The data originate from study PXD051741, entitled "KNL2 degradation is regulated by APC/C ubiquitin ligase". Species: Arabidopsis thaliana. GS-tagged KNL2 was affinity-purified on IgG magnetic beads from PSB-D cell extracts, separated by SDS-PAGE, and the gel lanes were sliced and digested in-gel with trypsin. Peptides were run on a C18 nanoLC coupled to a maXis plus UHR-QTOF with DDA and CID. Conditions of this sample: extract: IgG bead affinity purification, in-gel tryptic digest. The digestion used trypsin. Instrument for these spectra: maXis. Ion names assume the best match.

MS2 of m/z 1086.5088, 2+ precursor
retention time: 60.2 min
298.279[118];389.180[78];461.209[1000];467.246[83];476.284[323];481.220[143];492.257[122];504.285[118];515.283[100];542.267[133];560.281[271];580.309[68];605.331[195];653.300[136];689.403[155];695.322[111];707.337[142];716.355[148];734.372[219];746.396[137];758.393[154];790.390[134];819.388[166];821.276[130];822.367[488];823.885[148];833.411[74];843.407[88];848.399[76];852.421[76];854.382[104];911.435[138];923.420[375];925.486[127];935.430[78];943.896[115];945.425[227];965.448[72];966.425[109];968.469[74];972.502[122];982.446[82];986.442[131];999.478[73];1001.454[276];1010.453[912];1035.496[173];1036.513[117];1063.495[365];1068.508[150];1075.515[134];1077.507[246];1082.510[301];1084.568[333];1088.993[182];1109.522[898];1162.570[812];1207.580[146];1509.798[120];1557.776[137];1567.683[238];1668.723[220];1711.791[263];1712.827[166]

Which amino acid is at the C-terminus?
Arginine, symbol R.

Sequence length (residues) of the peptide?
Peptide length = 20 residues.

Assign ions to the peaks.
m/z 461.209: y4
m/z 1010.453: y9
m/z 1109.522: y10
m/z 1162.570: b11
m/z 822.367: y7
m/z 923.420: y8
m/z 1063.495: b10
m/z 476.284: a5
m/z 1001.454: y18^2
m/z 560.281: y5
m/z 1711.791: b16
m/z 1077.507: prec-H2O^2
m/z 1567.683: y14
m/z 1668.723: y15
m/z 734.372: b7
m/z 605.331: b6
m/z 1035.496: a10
m/z 716.355: b7-H2O
m/z 707.337: y6
m/z 653.300: y12-H2O^2
m/z 542.267: y5-H2O
m/z 504.285: b5

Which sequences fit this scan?
* GILGYTEDDVVSTDFVGDNR [confident]

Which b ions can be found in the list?
b5, b6, b7, b10, b11 and b16.

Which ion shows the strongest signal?
m/z 461.209: y4, the last 4 residues (GDNR), charge 1+.

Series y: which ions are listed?
y4, y5, y6, y7, y8, y9, y10, y14, y15 and y18.

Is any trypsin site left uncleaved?
No missed cleavages.